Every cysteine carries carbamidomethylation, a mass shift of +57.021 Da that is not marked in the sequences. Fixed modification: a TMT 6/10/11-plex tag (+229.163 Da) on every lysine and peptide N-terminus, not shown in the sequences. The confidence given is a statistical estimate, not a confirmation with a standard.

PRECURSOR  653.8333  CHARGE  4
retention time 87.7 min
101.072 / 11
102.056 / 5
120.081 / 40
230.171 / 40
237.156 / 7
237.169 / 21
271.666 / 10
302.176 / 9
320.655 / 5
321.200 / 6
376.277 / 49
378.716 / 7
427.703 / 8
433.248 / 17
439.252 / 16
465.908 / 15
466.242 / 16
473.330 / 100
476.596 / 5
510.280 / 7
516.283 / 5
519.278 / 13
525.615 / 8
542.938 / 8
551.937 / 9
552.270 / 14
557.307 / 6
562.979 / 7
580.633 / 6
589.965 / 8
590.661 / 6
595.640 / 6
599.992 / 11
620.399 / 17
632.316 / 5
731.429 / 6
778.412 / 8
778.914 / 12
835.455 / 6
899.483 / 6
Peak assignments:
mz,ion
376.277,y1 +K
473.330,y2 +P
237.169,y2^2
620.399,y3 +F
237.156,b2^2 +SR
320.655,b3^2 +S[Phospho]
427.703,b5^2 +VD
731.429,y4-NH3
271.666,b3-H3PO4^2
321.200,b4-H3PO4^2
378.716,b5-H3PO4^2
101.072,immonium Q
102.056,immonium E
120.081,immonium F
230.171,cleaved tag
Candidate peptides:
* SRS[Phospho]VDKS[Phospho]DEELQFPK [likely, 80%]
* S[Phospho]RSVDKS[Phospho]DEELQFPK [long shot, 20%]
The site of the modification is ambiguous.
Protein's organism: Mus musculus

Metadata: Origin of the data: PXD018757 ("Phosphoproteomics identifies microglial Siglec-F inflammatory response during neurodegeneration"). This sample is of Mus musculus origin. Experimental condition: method: TMT labelled, phosphopeptide enrichment, LC-MS/MS. The proteins were cleaved with trypsin. Fragmentation = HCD.